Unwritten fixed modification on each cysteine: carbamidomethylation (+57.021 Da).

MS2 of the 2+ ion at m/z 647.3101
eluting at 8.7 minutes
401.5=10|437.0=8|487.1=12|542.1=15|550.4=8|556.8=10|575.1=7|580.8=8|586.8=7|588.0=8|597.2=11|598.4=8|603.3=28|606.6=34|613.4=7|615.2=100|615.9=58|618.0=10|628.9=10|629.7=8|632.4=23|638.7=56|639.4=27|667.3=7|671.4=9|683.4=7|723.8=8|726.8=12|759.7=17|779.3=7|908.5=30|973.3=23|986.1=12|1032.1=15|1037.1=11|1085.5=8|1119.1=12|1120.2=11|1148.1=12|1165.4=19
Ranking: {"KQEETQM(ox)LDR": "very strong, 99%"}
Mods: oxidation on M7
Elemental formula: C51H88N16O21S
Calculated mass: 1292.6031 Da
Precursor error: +2.0 ppm
Share of listed intensity explained: 21%
Bonds covered: 4 of 9
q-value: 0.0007
Protein match: Uncharacterized protein YacL (C8U37_11172, A0A2T5IJJ4)
Position in protein: 146-155
Precursor neutral mass: 1292.606 Da
Order taken from the database: E3-T5, Q6-D9
Explained peaks: 487.1 -> a4 | 588.0 -> a5 | 615.9 -> b5 | 986.1 -> b8-H2O | 1037.1 -> y8 | 1119.1 -> b9 | 1120.2 -> b9 13C | 1165.4 -> y9

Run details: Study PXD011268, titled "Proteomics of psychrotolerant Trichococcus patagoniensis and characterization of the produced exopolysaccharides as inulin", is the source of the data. Taxonomy: Trichococcus patagoniensis. Sample conditions: strain: DSM 18806T; material: cells; treatment: growth at 30 °C; extract: French press lysate, in-gel tryptic digest; fraction: gel slice c. Digestion was done with trypsin. For these measurements the instrument was LTQ Orbitrap and fragmentation was done by CID. Expect fragment mass errors of up to 0.5 m/z.